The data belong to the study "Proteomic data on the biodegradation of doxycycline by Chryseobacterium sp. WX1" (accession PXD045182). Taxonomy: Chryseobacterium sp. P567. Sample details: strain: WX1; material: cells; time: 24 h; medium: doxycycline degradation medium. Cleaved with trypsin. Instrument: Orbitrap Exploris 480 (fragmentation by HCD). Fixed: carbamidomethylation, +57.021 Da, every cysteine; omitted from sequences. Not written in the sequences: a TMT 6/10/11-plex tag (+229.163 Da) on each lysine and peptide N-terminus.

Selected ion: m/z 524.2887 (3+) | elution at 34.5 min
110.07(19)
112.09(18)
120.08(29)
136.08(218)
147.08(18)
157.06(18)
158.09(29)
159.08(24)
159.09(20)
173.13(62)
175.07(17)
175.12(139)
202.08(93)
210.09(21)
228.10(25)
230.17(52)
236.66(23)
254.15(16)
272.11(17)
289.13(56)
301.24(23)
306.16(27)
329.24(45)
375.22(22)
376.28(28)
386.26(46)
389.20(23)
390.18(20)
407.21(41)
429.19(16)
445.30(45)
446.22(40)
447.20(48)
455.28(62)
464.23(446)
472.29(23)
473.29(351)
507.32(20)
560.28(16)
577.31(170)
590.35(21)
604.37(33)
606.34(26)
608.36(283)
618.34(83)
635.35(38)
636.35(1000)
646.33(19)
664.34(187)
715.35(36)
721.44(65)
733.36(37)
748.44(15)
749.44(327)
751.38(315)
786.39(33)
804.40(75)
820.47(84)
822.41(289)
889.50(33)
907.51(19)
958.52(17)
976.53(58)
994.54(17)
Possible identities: {"VGSYIASSIGTMR": "near certain, 99%"}
Monoisotopic mass: 1569.8388 Da
Precursor mass error: +3.5 ppm
Matched intensity: 88%
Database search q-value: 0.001
Ion assignments:
m/z 112.09: immonium R-NH3
m/z 136.08: immonium Y
m/z 147.08: internal-SS-CO
m/z 157.06: internal-SS-H2O
m/z 158.09: y1-NH3
m/z 159.08: internal-AS
m/z 175.07: internal-SS
m/z 175.12: y1
m/z 230.17: cleaved tag
m/z 289.13: y2-NH3
m/z 301.24: a1
m/z 306.16: y2
m/z 329.24: b1
m/z 386.26: b2
m/z 389.20: y3-H2O
m/z 390.18: y3-NH3
m/z 407.21: y3
m/z 445.30: a3
m/z 446.22: y4-H2O
m/z 447.20: y4-NH3
m/z 455.28: b3-H2O
m/z 464.23: y4
m/z 473.29: b3
m/z 560.28: y5-NH3
m/z 577.31: y5
m/z 608.36: a4
m/z 618.34: b4-H2O
m/z 636.35: b4
m/z 646.33: y6-H2O
m/z 664.34: y6
m/z 721.44: a5
m/z 733.36: y7-H2O
m/z 749.44: b5
m/z 751.38: y7
m/z 804.40: y8-H2O
m/z 820.47: b6
m/z 822.41: y8
m/z 889.50: b7-H2O
m/z 907.51: b7
m/z 976.53: b8-H2O
m/z 994.54: b8